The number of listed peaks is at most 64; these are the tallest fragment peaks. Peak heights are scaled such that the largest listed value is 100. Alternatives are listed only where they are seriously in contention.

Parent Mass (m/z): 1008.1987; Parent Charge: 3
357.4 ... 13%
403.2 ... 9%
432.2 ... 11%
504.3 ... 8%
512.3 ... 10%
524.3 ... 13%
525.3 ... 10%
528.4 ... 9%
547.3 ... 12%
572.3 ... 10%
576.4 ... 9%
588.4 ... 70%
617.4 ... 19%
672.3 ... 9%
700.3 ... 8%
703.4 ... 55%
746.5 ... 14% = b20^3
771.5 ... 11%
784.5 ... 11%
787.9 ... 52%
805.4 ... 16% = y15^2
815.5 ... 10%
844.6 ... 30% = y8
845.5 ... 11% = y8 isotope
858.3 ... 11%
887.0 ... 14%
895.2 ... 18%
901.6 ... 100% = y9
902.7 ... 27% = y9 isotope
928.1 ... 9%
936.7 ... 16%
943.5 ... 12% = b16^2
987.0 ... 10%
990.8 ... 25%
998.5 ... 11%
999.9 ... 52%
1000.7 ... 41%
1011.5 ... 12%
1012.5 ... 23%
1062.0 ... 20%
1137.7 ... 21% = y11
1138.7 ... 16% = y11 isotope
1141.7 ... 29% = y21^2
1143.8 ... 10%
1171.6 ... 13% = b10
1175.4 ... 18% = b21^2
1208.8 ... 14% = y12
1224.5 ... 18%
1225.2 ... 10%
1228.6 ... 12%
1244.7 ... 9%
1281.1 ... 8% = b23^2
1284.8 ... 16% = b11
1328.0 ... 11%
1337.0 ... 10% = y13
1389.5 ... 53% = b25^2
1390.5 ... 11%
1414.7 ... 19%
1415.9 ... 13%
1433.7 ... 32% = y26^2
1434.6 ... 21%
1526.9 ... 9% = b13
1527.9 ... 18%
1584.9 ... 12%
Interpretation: RSQLQQTLESLELC(cam)QAHVGGLVLTDAR
Probability correct: 0.99
Also possible: n/a
Modifications: carbamidomethylation on C14
Calculated mass: 3021.5666 Da
Matched intensity: 36%
Precursor neutral mass: 3021.574 Da
Residues whose order the peaks leave open: S2-Q6, T7-S10, H17-V18, V22-L23, T24-D25, A26-R27

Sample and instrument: Source species: Cutibacterium granulosum DSM 20700. Digest: trypsin. Note that the data were acquired on Orbitrap Fusion Lumos with CID fragmentation. MS2 resolution: low (0.5 m/z tolerance).